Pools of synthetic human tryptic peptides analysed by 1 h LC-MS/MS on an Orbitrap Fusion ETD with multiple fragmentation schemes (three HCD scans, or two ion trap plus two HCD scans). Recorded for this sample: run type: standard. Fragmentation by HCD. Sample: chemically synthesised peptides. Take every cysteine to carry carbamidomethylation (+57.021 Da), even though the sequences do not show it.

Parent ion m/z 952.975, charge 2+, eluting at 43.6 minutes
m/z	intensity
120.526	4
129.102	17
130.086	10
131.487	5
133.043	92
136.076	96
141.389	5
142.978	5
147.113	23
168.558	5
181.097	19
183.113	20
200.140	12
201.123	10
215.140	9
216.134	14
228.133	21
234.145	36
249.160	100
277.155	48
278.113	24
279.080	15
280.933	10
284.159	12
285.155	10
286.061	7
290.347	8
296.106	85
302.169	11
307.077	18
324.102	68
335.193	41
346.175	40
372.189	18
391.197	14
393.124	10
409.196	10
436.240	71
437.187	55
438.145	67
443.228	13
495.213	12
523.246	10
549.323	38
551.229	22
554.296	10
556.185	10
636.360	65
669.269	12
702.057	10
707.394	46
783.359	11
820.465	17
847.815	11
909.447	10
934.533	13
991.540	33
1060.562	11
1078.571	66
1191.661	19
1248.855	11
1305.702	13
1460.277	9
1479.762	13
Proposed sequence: LYCYNLSGNLASLTTSK (99%)
Share of listed intensity explained: 82%; Precursor neutral mass: 1903.935 Da; Order taken from the database: L1-Y2
Peaks accounted for: 147.113 y1+, 234.145 y2+, 335.193 y3+, 436.240 y4+, 549.323 y5+, 636.360 y6+, 707.394 y7+, 820.465 y8+, 934.533 y9+, 991.540 y10+, 1078.571 y11+, 1191.661 y12+, 1305.702 y13+, 277.155 b2+, 437.187 b3+, 129.102 y1-H2O+, 130.086 y1-NH3+, 216.134 y2-H2O+, 1060.562 y11-H2O+, 249.160 a2+, 409.196 a3+, 183.113 internal LS-H2O, 200.140 internal NL-CO, 201.123 internal LS, 215.140 internal LT, 228.133 internal NL, 278.113 internal YN, 284.159 internal SLT-H2O, 285.155 internal GNL, 296.106 internal YC-CO, 302.169 internal SLT, 324.102 internal YC, 372.189 internal NLSG, 391.197 internal YNL, 438.145 internal CYN, 551.229 internal CYNL, 133.043 Imm-C(cam), 136.076 Imm-Y